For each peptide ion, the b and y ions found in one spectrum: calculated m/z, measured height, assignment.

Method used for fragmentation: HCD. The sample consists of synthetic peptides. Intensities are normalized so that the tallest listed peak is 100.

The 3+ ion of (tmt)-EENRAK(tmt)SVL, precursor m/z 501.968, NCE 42
132.102   18% y1
231.170   22% y2
359.213   76% b1
379.703   32% b4++
451.803   9% y6++
488.255   100% b2
508.824   75% y7++
573.346   32% y8++
593.851   12% b6++
602.298   38% b3
637.367   5% b7++
746.497   23% y5
829.437   20% b5

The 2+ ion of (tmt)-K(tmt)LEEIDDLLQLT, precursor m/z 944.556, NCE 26
361.208   2% y3
593.858   6% b6++
651.371   17% b7++
707.913   23% b8++
764.455   36% b9++
828.485   100% b10++
829.555   1% b3
885.027   46% b11++
958.597   1% b4
1071.681   1% b5
1186.708   2% b6
1301.735   3% b7
1414.819   6% b8
1527.903   10% b9
1655.962   1% b10

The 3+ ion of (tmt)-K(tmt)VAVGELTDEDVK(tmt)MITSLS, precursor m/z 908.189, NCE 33
219.134   15% y2
294.218   3% b1++
343.752   9% b2++
379.270   30% b3++
407.214   6% y4
428.805   33% b4++
457.315   12% b5++
521.837   100% b6++
578.379   82% b7++
587.428   9% b1
628.903   42% b8++
686.416   76% b9++
750.937   30% b10++
757.534   12% b3
808.451   82% b11++
856.602   9% b4
857.985   21% b12++
1008.596   21% y7
1036.614   27% b13++
1042.666   12% b6
1102.134   30% b14++
1107.665   6% y8
1155.750   6% b7
1158.676   24% b15++
1209.200   9% b16++
1222.691   9% y9
1252.716   9% b17++
1351.734   9% y10
1371.825   6% b9
1466.761   6% y11
1567.809   6% y12

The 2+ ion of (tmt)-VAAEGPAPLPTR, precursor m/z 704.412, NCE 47
175.119   86% y1
276.167   7% y2
329.239   100% b1
373.219   39% y3
400.276   76% b2
471.313   46% b3
486.303   4% y4
583.356   16% y5
600.355   30% b4
654.393   3% y6
657.377   71% b5
751.446   7% y7
754.430   8% b6
808.468   34% y8
825.467   25% b7
937.510   3% y9
1008.547   5% y10
1035.604   1% b9
1079.584   11% y11

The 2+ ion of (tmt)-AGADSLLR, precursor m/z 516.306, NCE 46
175.119   88% y1
288.203   8% y2
301.207   14% b1
358.229   11% b2
429.266   17% b3
488.319   57% y4
544.293   100% b4
631.325   65% b5
674.383   2% y6
731.405   7% y7
744.409   9% b6

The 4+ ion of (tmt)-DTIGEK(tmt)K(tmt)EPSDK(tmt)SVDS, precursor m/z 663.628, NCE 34
345.197   28% b1
446.245   9% b2
487.308   9% b7+++
530.322   91% b8+++
551.829   3% b6++
559.329   6% b3
562.673   3% b9+++
591.684   6% b10+++
630.026   100% b11+++
636.373   16% y11+++
698.395   6% y13+++
736.089   6% y14+++
745.393   9% b5
764.435   31% y5
769.772   16% y15+++
794.979   6% b8++
879.462   3% y6
944.535   3% b11++
1063.547   19% y8

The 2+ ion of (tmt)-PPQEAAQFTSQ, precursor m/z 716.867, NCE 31
147.076   69% y1
234.108   92% y2
335.156   17% y3
482.225   8% y4
552.334   12% b3
610.283   3% y5
681.377   35% b4
752.414   53% b5
823.451   66% b6
951.510   100% b7
1098.578   43% b8
1199.626   29% b9
1286.658   9% b10

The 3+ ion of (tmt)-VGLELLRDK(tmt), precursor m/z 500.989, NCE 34
324.206   1% y3++
329.239   11% b1
376.276   29% y1
380.748   6% y4++
386.260   6% b2
437.290   100% y5++
491.303   50% y2
499.344   19% b3
505.832   24% b7++
558.353   2% y7++
563.345   24% b8++
586.864   41% y8++
628.387   78% b4
741.471   32% b5
854.555   3% b6

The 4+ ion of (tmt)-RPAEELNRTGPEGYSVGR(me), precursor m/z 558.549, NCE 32
189.135   50% y1
193.639   25% b1++
246.156   23% y2
342.206   52% b4++
345.224   38% y3
399.230   30% b8+++
406.727   64% b5++
432.257   93% y4
432.912   10% b9+++
439.722   31% y8++
451.919   13% b10+++
463.269   15% b6++
468.233   12% y9++
520.290   23% b7++
527.284   87% b12+++
546.292   35% b13+++
595.320   36% y5
600.646   15% b14+++
629.657   59% b15+++
652.341   100% y6
653.829   30% y12++
662.680   32% b16+++
677.375   13% b10++
681.687   63% b17+++
710.371   63% y13++
774.892   61% y14++
781.384   28% y7
923.458   19% y17++
935.458   20% y9

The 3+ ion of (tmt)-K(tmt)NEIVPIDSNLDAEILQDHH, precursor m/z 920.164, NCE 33
156.077   29% y1
293.136   13% y2
408.163   7% y3
415.760   46% b3++
472.302   68% b4++
521.837   100% b5++
536.221   5% y4
570.363   9% b6++
587.428   5% b1
626.905   13% b7++
649.305   11% y5
684.419   32% b8++
701.471   1% b2
727.935   7% b9++
762.389   7% y6
784.956   14% b10++
830.514   9% b3
841.498   8% b11++
858.913   5% y15++
891.432   4% y7
899.012   14% b12++
908.447   2% y16++
934.530   6% b13++
943.598   17% b4
962.469   8% y8
999.051   14% b14++
1042.666   32% b5
1055.593   5% b15++
1077.496   9% y9
1176.165   1% b17++
1190.580   3% y10
1233.678   3% b18++
1252.803   1% b7
1302.208   1% b19++
1304.623   1% y11
1367.830   2% b8
1391.655   4% y12
1506.682   3% y13
1716.819   4% y15

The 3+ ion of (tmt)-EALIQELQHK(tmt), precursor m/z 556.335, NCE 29
257.171   49% y2++
321.200   8% y3++
359.213   4% b1
376.276   50% y1
377.742   23% y4++
430.250   4% b2
442.264   9% y5++
506.293   4% y6++
513.335   100% y2
543.334   44% b3
562.835   3% y7++
619.377   1% y8++
641.393   39% y3
646.364   15% b9++
654.896   4% y9++
656.418   52% b4
754.477   12% y4
784.477   26% b5
883.520   7% y5
913.519   56% b6
1011.578   3% y6
1026.603   21% b7
1154.662   18% b8

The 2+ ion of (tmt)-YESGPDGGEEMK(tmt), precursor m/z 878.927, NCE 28
376.276   1% y1
393.234   1% b1
507.316   1% y2
522.276   2% b2
879.444   100% y6

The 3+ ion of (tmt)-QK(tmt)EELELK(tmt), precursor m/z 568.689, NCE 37
358.229   27% b1
376.276   60% y1
422.768   46% b3++
487.290   100% b4++
489.360   62% y2
543.832   35% b5++
608.353   90% b6++
618.402   40% y3
664.895   33% b7++
673.918   61% y7++
715.487   4% b2
731.486   41% y4
844.529   4% b3
860.529   25% y5
973.572   9% b4
989.572   16% y6
1086.656   7% b5
1215.698   19% b6
1328.783   7% b7

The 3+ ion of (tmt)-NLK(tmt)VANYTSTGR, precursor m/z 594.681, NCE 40
175.119   69% y1
232.140   14% y2
333.188   11% y3
344.213   71% b1
407.781   71% b3++
420.220   21% y4
457.315   66% b4++
492.834   43% b5++
521.268   22% y5
549.855   100% b6++
631.387   37% b7++
663.372   13% y10++
681.911   17% b8++
684.331   21% y6
719.914   16% y11++
725.427   13% b9++
775.951   3% b10++
798.374   27% y7
804.461   27% b11++
869.411   47% y8
913.624   3% b4
968.480   34% y9
984.661   2% b5
1098.703   4% b6
1325.737   3% y10